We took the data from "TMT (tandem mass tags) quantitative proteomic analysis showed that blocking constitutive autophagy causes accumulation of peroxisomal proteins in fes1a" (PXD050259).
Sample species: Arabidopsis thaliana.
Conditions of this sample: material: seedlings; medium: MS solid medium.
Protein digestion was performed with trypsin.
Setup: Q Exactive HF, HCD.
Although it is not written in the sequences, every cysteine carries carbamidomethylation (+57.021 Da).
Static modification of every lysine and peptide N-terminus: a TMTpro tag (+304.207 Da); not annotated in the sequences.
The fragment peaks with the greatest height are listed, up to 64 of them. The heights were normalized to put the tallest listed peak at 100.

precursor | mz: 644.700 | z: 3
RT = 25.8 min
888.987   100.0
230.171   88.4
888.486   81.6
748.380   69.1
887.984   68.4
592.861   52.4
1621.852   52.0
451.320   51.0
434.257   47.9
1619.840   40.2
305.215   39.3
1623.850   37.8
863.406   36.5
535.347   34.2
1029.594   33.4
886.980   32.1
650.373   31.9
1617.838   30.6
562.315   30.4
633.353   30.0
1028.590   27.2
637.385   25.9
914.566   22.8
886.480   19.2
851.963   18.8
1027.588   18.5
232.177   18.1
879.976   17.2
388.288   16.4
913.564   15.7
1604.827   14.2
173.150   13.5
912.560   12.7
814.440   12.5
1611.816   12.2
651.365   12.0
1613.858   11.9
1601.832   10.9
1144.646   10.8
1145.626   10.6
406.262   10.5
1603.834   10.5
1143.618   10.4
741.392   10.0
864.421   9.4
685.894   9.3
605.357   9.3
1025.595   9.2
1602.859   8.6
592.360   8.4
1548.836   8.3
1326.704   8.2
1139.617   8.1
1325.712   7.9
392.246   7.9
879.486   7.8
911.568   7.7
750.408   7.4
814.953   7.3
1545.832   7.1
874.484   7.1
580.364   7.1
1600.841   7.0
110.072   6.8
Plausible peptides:
1. EQAN[Deamidated]DKGEK: 0.99
Chemical formula: C64[13C]21H141N15[15N]6O28 | Calculated monoisotopic mass: 1931.0782 Da | Bonds covered: 8 of 8 | Precursor neutral mass: 1931.078 Da | Order not fixed by the main ion series: none
Peak identities:
888.987   100.0 unassigned
230.171   88.4 unassigned
888.486   81.6 unassigned
748.380   69.1 b4
887.984   68.4 unassigned
592.861   52.4 y5 2+
1621.852   52.0 unassigned
451.320   51.0 y1
434.257   47.9 b1
1619.840   40.2 unassigned
305.215   39.3 cleaved tag
1623.850   37.8 unassigned
863.406   36.5 b5
535.347   34.2 y4 2+
1029.594   33.4 unassigned
886.980   32.1 unassigned
650.373   31.9 y6 2+
1617.838   30.6 unassigned
562.315   30.4 b2
633.353   30.0 b3
1028.590   27.2 unassigned
637.385   25.9 y3
914.566   22.8 unassigned
886.480   19.2 unassigned
851.963   18.8 unassigned
1027.588   18.5 unassigned
232.177   18.1 unassigned
879.976   17.2 unassigned
388.288   16.4 unassigned
913.564   15.7 unassigned
1604.827   14.2 unassigned
173.150   13.5 unassigned
912.560   12.7 unassigned
814.440   12.5 unassigned
1611.816   12.2 unassigned
651.365   12.0 unassigned
1613.858   11.9 unassigned
1601.832   10.9 unassigned
1144.646   10.8 unassigned
1145.626   10.6 unassigned
406.262   10.5 a1
1603.834   10.5 unassigned
1143.618   10.4 unassigned
741.392   10.0 b8 2+
864.421   9.4 unassigned
685.894   9.3 y7 2+
605.357   9.3 a3
1025.595   9.2 unassigned
1602.859   8.6 unassigned
592.360   8.4 unassigned
1548.836   8.3 unassigned
1326.704   8.2 unassigned
1139.617   8.1 unassigned
1325.712   7.9 unassigned
392.246   7.9 unassigned
879.486   7.8 unassigned
911.568   7.7 unassigned
750.408   7.4 unassigned
814.953   7.3 unassigned
1545.832   7.1 unassigned
874.484   7.1 unassigned
580.364   7.1 y2
1600.841   7.0 unassigned
110.072   6.8 unassigned